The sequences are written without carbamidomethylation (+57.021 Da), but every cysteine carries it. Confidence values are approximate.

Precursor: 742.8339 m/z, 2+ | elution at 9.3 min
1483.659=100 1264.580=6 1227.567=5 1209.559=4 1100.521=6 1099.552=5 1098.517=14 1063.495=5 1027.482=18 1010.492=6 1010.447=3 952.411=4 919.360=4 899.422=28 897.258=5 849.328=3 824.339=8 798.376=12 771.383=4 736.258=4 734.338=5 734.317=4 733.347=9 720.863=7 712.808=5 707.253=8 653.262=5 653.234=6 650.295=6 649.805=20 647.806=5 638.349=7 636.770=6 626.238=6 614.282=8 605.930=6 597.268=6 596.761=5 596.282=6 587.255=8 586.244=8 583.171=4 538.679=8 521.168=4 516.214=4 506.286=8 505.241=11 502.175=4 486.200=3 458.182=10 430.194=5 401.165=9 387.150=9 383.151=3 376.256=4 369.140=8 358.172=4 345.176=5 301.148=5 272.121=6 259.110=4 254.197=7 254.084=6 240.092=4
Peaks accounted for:
- 272.12: AEA internal
- 301.15: AQT internal
- 345.18: DTK internal
- 369.14: b4-H2O
- 376.26: y3
- 387.15: b4
- 401.17: EAEA internal
- 430.19: a5
- 458.18: b5
- 505.24: y8-H2O++
- 586.24: b6
- 614.28: y10++
- 638.35: y5
- 649.81: y11++
- 734.32: precursor-NH3++
- 798.38: y6
- 899.42: y7
- 1010.45: y8-NH3
- 1027.48: y8
- 1098.52: y9
- 1209.56: y10-H2O
- 1227.57: y10
Best match: GEAEAQTCFDTKK (almost certain)
Elemental formula: C61H97N17O24S | Intensity explained: 39% | Bond coverage: 8 of 12 | Precursor neutral mass: 1483.653 Da

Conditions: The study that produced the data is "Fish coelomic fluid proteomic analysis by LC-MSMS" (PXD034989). The protease here was trypsin. The data come from timsTOF Pro.